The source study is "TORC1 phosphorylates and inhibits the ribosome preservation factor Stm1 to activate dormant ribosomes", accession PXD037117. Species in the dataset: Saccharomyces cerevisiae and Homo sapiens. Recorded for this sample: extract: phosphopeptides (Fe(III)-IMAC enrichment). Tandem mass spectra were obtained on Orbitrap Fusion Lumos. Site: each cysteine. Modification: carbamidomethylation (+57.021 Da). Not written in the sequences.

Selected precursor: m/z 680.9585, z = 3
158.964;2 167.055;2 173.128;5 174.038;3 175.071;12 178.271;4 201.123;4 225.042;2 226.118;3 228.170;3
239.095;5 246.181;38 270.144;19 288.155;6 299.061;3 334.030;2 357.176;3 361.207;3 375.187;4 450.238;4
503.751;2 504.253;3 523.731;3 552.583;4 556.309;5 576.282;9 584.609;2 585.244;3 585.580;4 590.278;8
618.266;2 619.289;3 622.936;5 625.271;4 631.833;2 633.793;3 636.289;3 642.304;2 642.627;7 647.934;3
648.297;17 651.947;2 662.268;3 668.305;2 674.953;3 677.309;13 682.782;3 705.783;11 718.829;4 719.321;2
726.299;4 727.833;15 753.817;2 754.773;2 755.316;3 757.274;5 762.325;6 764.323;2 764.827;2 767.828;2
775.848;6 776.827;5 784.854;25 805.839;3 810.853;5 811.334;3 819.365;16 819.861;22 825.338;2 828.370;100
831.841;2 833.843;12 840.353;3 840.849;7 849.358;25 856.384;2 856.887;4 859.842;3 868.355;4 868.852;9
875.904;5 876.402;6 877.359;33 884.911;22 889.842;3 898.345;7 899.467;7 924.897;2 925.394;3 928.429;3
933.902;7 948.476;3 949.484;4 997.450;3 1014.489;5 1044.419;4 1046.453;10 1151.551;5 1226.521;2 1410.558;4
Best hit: SSISNTSDHDGANRAS(+79.97)DVK (firm)
Modifications: phosphorylation on S16
Molecular formula: C76H126N27O37P
Calculated mass: 2039.8546 Da
Precursor error: -0.4 ppm
Explained intensity: 67%
Backbone bonds with an ion: 11 of 18
Measured neutral mass: 2039.854 Da
Matched peaks: {"173.128": "internal-SI-CO", "175.071": "b2", "201.123": "internal-SI", "228.170": "y2-H2O", "246.181": "y2", "270.144": "b3-H2O", "288.155": "b3", "357.176": "b4-H2O", "361.207": "y3", "375.187": "b4", "450.238": "y9-H3PO4²⁺", "576.282": "y11-H3PO4²⁺", "585.244": "y16³⁺", "585.580": "y16³⁺+i", "590.278": "b6", "622.936": "y17³⁺", "625.271": "y11²⁺", "633.793": "y12-H3PO4²⁺", "648.297": "precursor-H3PO4³⁺", "651.947": "y18³⁺", "674.953": "precursor-H2O³⁺", "677.309": "b7", "682.782": "y12²⁺", "726.299": "y13²⁺", "727.833": "y14-H3PO4²⁺", "776.827": "y14²⁺", "784.854": "y15-H3PO4²⁺", "828.370": "y16-H3PO4²⁺", "833.843": "y15²⁺", "849.358": "b17-H3PO4²⁺", "868.355": "y16-H2O²⁺", "868.852": "y16-NH3²⁺", "877.359": "y16²⁺", "884.911": "y17-H3PO4²⁺", "898.345": "b17²⁺", "899.467": "y9-H3PO4", "924.897": "y17-H2O²⁺", "925.394": "y17-NH3²⁺", "928.429": "y18-H3PO4²⁺", "933.902": "y17²⁺", "997.450": "y9", "1014.489": "y10-H3PO4", "1044.419": "b10", "1151.551": "y11-H3PO4"}